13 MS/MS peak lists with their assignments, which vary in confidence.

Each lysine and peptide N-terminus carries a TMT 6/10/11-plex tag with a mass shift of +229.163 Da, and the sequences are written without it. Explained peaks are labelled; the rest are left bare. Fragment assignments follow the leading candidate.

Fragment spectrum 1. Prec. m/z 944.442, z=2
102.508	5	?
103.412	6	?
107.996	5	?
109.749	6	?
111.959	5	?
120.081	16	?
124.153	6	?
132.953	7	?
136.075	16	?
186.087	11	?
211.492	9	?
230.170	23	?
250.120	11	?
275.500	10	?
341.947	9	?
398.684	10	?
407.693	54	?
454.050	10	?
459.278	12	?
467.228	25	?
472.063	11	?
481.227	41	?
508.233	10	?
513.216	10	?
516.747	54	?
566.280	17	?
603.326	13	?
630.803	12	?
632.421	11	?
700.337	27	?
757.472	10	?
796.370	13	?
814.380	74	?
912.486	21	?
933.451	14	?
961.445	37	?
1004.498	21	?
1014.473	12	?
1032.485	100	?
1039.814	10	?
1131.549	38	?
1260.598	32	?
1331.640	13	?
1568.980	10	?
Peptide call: no reliable match

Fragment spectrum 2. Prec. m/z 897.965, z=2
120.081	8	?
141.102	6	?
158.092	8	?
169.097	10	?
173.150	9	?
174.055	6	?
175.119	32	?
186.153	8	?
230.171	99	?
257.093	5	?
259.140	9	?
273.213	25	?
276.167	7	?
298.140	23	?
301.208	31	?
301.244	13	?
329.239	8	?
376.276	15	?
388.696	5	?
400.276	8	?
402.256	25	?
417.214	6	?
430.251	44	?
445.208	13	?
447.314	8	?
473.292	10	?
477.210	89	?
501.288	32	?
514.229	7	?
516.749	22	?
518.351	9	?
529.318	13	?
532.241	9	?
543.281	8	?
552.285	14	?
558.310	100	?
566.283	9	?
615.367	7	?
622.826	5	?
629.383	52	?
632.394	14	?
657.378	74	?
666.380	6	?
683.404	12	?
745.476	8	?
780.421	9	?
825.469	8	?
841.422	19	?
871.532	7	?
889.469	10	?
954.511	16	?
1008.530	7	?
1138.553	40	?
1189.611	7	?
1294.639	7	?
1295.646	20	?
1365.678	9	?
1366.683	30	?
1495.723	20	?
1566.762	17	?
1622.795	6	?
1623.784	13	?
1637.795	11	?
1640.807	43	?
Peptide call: unassigned

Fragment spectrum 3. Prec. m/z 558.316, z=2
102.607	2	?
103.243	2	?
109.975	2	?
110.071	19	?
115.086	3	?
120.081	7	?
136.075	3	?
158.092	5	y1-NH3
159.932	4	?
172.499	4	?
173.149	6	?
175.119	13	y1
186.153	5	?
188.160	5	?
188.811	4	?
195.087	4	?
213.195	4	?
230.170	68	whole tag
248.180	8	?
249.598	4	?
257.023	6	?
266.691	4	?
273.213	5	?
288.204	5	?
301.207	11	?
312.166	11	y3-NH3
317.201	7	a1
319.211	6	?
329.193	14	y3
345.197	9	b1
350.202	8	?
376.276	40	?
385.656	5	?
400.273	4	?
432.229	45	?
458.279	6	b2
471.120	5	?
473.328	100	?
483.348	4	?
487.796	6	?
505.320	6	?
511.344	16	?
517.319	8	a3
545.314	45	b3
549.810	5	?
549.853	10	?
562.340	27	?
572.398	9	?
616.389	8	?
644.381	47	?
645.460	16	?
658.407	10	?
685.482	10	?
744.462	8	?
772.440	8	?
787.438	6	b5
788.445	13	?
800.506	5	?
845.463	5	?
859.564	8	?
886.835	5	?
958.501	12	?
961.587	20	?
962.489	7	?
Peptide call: DISLEGPR, probability 70%

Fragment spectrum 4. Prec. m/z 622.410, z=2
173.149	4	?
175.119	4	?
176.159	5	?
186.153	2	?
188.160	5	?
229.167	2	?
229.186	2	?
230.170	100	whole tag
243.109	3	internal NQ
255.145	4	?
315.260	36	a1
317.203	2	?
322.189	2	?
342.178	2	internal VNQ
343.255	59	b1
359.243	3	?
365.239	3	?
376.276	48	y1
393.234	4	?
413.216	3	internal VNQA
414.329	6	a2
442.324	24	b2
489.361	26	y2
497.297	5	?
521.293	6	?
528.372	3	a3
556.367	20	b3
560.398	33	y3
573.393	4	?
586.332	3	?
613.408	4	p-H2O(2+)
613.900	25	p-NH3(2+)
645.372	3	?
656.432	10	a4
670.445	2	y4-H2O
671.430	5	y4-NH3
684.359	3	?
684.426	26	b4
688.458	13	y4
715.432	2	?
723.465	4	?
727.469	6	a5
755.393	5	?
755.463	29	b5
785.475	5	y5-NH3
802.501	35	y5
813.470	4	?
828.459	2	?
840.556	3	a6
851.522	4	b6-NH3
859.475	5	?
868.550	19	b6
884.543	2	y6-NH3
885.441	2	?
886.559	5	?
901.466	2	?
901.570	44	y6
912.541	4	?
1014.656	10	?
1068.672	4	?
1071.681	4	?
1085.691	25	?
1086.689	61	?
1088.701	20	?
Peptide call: IVNQALK, probability 95%

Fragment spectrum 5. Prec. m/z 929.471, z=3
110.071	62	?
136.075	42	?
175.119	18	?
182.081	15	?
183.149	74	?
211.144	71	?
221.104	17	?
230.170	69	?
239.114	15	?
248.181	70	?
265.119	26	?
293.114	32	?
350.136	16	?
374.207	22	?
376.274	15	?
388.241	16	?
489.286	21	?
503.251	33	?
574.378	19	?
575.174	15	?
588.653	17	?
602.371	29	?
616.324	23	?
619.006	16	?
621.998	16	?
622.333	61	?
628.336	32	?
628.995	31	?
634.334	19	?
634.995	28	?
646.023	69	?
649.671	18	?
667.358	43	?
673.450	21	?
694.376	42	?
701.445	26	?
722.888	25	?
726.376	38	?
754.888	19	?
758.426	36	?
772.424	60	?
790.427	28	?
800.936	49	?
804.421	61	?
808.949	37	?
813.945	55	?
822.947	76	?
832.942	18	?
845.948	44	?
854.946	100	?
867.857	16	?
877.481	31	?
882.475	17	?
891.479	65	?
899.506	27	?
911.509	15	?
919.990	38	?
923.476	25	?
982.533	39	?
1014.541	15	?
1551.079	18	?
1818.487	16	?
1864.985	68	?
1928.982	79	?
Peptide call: unassigned

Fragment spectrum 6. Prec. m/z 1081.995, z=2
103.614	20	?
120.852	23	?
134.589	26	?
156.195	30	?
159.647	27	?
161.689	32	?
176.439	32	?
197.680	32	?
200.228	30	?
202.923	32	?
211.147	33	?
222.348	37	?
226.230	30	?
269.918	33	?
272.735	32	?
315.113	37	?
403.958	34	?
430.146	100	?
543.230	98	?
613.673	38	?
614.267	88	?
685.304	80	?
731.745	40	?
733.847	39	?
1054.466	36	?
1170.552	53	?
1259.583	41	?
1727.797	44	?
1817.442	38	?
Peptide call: unidentified

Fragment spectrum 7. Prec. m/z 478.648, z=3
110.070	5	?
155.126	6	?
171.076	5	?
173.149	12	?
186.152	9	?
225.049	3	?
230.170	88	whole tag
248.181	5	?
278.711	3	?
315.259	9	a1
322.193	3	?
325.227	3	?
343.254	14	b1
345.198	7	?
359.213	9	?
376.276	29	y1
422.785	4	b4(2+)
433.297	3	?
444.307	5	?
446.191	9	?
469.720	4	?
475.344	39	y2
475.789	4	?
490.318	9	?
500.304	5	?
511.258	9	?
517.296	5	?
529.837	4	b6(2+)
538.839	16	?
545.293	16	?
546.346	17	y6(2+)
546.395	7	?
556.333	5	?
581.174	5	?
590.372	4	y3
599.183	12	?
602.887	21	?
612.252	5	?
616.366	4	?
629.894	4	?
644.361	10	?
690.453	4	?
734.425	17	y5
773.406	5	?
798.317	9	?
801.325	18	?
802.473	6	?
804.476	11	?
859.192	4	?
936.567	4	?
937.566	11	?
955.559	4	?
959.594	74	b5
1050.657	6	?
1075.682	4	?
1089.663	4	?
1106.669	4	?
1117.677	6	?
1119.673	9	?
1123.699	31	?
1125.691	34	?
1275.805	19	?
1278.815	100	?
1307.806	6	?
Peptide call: LKGSDVK, probability 80%

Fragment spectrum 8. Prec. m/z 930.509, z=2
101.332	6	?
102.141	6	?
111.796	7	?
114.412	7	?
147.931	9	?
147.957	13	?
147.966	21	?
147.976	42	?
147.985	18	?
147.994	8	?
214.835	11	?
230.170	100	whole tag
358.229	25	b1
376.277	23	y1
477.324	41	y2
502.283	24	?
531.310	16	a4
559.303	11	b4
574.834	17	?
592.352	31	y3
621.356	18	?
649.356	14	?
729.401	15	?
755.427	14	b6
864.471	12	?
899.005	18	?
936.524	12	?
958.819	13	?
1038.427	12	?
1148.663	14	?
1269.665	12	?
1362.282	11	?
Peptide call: QGGSPVIEGVDDTK, probability 90%

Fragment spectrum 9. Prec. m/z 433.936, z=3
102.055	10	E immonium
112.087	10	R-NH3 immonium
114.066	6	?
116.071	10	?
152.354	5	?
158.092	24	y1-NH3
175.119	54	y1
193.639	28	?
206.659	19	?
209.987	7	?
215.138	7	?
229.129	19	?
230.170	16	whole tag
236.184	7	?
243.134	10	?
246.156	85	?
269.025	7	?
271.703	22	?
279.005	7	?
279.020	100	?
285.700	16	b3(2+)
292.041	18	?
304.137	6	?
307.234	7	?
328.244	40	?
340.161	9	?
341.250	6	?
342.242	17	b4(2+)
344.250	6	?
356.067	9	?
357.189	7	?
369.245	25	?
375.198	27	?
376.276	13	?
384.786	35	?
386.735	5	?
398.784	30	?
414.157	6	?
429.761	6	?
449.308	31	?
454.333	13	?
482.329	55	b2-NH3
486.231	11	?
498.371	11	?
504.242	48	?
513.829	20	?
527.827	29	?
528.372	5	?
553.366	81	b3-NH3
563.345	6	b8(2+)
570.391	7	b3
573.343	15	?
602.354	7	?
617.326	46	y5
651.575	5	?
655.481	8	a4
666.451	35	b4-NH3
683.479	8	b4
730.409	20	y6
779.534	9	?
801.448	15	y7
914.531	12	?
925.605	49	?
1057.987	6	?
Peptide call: IRALEEALR, probability 35% or IRALEELAR, probability 10%

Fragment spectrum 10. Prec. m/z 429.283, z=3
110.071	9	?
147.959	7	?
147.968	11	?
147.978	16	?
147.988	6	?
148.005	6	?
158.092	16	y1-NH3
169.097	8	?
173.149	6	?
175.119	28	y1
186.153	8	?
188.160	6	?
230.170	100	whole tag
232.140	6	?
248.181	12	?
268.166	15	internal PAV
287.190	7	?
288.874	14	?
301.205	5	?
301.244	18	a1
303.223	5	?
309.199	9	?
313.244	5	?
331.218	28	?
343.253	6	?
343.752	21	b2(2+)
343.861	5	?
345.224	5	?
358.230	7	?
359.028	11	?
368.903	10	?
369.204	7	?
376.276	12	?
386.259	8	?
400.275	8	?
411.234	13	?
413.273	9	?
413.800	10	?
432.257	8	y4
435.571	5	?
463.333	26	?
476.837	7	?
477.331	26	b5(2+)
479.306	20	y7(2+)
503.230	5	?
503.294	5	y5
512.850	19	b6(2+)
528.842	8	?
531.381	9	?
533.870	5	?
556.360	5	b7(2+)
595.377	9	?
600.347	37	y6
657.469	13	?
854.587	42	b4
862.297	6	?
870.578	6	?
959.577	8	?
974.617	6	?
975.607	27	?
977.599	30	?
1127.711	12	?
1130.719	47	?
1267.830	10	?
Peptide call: VKPAVASR, probability 98%

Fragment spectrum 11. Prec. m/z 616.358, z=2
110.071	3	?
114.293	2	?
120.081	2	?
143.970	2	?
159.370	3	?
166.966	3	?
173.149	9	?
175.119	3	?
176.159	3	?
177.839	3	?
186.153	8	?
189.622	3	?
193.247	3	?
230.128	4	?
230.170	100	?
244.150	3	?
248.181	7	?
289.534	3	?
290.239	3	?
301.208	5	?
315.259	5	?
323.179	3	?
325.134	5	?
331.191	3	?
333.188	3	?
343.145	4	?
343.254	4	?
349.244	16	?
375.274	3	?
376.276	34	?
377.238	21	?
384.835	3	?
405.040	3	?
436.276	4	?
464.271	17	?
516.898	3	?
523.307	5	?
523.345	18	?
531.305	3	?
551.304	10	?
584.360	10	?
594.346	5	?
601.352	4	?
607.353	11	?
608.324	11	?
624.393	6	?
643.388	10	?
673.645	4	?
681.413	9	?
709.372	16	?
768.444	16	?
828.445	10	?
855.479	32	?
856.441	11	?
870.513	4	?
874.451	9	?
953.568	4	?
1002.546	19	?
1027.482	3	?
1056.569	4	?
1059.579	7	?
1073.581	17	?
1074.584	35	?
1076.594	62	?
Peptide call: no reliable match

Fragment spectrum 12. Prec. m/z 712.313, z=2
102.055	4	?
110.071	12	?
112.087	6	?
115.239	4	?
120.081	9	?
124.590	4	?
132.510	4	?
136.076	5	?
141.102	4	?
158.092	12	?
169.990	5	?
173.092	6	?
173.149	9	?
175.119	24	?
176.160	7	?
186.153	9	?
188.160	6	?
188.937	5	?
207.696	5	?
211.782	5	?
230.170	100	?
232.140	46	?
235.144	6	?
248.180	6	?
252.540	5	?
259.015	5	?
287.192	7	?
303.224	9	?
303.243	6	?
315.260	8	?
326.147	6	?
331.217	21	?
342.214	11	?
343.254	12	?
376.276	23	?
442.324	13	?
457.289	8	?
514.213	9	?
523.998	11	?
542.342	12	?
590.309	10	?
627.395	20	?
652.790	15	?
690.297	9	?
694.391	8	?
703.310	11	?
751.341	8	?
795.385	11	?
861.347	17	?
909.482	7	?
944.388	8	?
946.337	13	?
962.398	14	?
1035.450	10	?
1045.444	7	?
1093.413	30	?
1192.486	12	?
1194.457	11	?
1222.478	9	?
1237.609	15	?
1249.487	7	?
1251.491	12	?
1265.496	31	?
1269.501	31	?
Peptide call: no reliable match

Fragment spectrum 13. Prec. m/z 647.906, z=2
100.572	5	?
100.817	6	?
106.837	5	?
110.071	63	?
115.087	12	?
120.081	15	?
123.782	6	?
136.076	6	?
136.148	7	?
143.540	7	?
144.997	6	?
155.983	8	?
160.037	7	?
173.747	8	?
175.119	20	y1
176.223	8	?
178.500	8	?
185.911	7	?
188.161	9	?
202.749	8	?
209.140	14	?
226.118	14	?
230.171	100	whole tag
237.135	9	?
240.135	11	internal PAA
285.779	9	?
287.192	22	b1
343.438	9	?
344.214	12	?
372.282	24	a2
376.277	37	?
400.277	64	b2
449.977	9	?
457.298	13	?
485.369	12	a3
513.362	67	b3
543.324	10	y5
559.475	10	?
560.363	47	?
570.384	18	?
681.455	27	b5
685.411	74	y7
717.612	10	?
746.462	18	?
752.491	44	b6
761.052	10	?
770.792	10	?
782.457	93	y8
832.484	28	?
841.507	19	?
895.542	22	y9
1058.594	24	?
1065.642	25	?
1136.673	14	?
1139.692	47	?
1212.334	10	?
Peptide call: GLLPAAPLTGR, probability 95%

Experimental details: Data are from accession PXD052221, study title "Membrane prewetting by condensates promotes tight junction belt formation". Origin (species): Canis lupus familiaris. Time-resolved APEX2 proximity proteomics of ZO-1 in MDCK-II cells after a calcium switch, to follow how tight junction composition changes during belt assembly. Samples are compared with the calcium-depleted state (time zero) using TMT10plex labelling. The proteins were cleaved with trypsin. The instrument in this experiment was Orbitrap Fusion Lumos.